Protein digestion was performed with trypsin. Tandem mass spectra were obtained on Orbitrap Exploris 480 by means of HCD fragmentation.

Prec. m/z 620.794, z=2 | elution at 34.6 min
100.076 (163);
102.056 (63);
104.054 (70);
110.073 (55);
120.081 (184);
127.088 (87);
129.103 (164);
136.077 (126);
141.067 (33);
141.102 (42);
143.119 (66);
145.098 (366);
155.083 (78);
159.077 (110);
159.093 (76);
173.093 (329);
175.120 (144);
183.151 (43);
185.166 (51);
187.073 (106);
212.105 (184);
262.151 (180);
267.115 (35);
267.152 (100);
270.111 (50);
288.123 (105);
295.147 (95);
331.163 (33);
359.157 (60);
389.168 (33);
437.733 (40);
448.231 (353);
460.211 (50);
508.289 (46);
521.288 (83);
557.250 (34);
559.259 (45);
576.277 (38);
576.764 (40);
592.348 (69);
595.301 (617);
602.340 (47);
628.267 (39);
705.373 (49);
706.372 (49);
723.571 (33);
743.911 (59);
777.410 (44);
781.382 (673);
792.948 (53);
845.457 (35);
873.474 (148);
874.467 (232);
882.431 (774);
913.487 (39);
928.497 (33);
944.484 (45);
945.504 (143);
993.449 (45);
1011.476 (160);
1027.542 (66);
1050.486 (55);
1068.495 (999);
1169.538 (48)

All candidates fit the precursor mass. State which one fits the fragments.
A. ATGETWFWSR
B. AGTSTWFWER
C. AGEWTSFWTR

Choice A, ATGETWFWSR. Compare the matched b and y ions: 12 for A, 3 for B and 2 for C.

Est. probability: 99%
Identified fragments:
- 1068.50: y8
- 882.43: y6
- 781.38: y5
- 595.30: y4
- 145.10: a2
- 448.23: y3
- 173.09: b2
- 212.11: b3-H2O
- 120.08: immonium F
- 262.15: y2
- 1011.48: y7
- 175.12: y1
- 159.08: internal-TG
- 187.07: internal-GE
- 288.12: internal-TGE
- 155.08: b2-H2O
- 159.09: immonium W
- 102.06: immonium E
- 359.16: b4
- 1050.49: y8-H2O
- 460.21: b5
- 270.11: internal-TGE-H2O
- 1169.54: y9
- 993.45: y7-H2O
- 576.76: y9-NH3^2
- 628.27: b6-H2O
- 576.28: y9-H2O^2
- 331.16: a4
- 141.07: internal-TG-H2O
- 389.17: internal-TGET